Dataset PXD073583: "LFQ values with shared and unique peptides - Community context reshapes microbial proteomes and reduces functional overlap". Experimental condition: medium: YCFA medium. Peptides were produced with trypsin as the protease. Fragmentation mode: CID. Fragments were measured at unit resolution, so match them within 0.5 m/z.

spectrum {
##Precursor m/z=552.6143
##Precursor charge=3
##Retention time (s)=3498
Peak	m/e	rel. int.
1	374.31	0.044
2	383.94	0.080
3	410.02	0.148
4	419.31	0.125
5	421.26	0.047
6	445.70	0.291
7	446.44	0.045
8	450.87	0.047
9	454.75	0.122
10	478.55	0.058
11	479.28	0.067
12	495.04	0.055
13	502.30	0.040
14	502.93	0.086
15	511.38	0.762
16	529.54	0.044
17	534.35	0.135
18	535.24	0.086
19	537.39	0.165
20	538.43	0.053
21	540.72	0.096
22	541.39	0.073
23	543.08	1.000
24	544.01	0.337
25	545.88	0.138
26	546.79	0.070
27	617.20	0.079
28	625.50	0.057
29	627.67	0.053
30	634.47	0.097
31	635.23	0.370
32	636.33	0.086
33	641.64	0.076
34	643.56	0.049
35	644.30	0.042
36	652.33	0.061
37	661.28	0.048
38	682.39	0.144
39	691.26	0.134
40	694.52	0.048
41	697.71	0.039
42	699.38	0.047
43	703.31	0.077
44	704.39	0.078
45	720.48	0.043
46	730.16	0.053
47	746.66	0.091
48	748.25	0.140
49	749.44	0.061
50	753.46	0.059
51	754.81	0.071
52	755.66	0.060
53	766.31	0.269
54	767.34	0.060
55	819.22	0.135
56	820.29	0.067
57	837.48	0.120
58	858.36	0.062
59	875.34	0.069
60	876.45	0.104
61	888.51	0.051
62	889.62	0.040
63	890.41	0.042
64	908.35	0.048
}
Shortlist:
  YSVEGVLAANDYVQK (confidence 99%)
Modifications: none; Backbone bonds with an ion: 10 of 14; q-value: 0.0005; From protein: Uncharacterized conserved protein YgiM, contains N-terminal SH3 domain, DUF1202 family (SAMN02745229_03133, A0A1M6BDZ8); Protein positions: 305-319; Measured neutral mass: 1654.821 Da; Residues the ladder does not order: Y1-S2, V3-E4, G5-V6, Q14-K15
Marked peaks: 374.31 = y3; 410.02 = b8++ or y7-H2O++; 419.31 = y7++; 445.70 = b9++ or y8-H2O++; 454.75 = y8++; 479.28 = b4; 511.38 = y9++; 537.39 = y4; 538.43 = y4 isotope; 635.23 = b6; 636.33 = b6 isotope; 652.33 = y5; 682.39 = b13-H2O++; 691.26 = b13++; 703.31 = y13++; 748.25 = b7; 749.44 = b7 isotope; 766.31 = y6; 767.34 = y6 isotope; 819.22 = b8; 820.29 = b8 isotope; 837.48 = y7; 908.35 = y8